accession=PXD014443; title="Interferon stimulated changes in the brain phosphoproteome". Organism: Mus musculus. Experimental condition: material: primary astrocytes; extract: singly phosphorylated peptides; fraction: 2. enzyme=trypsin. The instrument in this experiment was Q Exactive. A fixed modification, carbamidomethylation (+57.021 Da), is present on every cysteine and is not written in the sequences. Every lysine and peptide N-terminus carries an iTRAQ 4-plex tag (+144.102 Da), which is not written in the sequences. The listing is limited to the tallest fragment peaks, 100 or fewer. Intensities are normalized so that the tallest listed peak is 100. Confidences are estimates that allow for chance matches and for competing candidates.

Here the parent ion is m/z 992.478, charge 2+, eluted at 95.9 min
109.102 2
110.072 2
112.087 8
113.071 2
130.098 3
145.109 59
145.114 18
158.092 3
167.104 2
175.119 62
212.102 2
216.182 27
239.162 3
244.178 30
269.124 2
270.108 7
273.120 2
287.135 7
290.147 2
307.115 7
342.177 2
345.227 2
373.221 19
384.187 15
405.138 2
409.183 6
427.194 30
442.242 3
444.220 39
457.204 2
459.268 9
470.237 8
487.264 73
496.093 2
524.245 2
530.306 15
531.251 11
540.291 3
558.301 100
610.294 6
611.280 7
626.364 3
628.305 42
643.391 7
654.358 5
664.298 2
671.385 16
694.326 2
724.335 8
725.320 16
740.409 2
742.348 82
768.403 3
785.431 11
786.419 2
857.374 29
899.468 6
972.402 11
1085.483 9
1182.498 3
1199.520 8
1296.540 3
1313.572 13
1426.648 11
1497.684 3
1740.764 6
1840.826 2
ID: VENALNNLDDNPSPGDR (0.99)
PTMs: only the fixed ones
Molecular formula: C78[13C]3H130N25[15N]O32
Monoisotopic mass: 1982.9415 Da
Backbone bonds with an ion: 15 of 16
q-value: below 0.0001
Neutral mass: 1982.941 Da
Fragment matches:
R-NH3 immonium: 112.087
intact tag: 145.109
y1-NH3+: 158.092
y1+: 175.119
int NP: 212.102
a1+: 216.182
b1+: 244.178
int PGD: 270.108
y2-NH3+: 273.120
y2+: 290.147
int LNN: 342.177
a2+: 345.227
b2+: 373.221
y4-NH3+: 427.194
y4+: 444.220
int NNLD: 457.204
a3+: 459.268
b3-NH3+: 470.237
b3+: 487.264
a4+: 530.306
y5+: 531.251
b4-H2O+: 540.291
b4+: 558.301
y6-H2O+: 610.294
y6-NH3+: 611.280
y6+: 628.305
a5+: 643.391
b5-NH3+: 654.358
b5+: 671.385
y7-H2O+: 724.335
y7-NH3+: 725.320
y7+: 742.348
b6-NH3+: 768.403
b6+: 785.431
y8+: 857.374
b7+: 899.468
y9+: 972.402
y10+: 1085.483
y11-NH3+: 1182.498
y11+: 1199.520
y12-NH3+: 1296.540
y12+: 1313.572
y13+: 1426.648
y14+: 1497.684
y16+: 1740.764